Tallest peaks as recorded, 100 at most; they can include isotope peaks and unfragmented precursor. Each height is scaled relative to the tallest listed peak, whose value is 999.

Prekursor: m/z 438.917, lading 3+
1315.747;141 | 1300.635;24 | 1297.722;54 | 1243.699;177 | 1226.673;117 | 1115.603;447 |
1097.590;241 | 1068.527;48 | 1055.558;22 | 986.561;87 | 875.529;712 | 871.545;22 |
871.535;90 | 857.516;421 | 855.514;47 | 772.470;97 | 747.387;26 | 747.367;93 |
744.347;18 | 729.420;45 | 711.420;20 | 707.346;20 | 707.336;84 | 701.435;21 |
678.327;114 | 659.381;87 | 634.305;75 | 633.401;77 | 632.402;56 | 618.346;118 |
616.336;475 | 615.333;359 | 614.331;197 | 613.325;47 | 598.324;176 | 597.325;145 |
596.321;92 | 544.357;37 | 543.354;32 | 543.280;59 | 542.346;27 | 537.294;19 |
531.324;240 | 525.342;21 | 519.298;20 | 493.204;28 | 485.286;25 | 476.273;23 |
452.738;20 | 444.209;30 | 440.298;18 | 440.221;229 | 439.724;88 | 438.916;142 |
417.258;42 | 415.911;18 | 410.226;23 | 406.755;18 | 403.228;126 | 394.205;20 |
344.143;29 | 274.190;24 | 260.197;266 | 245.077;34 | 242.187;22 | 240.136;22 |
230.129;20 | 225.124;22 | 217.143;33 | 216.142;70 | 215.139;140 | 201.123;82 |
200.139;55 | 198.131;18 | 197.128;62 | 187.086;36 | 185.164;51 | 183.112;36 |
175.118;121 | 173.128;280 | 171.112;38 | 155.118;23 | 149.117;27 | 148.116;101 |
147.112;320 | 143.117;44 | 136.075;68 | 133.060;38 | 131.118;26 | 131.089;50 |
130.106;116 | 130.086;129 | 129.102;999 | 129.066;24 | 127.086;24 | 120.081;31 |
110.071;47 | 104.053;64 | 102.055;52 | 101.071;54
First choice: AKEDVLQKEVR, probability 99%
Monoisotopic mass: 1313.7303 Da
Explained intensity: 23%
Protein match: Utrophin (UTRN, P46939)
Residues: 1171-1181
Assigned peaks: y1 +R at 175.118, y2 +V at 274.190, y3 +E at 403.228, y4 +K at 531.324, y5 +Q at 659.381, y6 +L at 772.470, y7 +V at 871.535, y8 +D at 986.561, y9 +E at 1115.603, y10 +K at 1243.699, b2 +AK at 200.139, b4 +ED at 444.209, b5 +V at 543.280, y9-H2O at 1097.590, y10-NH3 at 1226.673, b2-NH3 at 183.112, p(3+) at 438.916, internal-EDV at 344.143, imm Q at 101.071, imm E at 102.055

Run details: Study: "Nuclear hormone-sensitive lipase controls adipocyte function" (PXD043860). Biological source: Homo sapiens. The protease here was trypsin. Spectra were acquired on Q Exactive. Note that fragments of known charge are reported as if singly charged.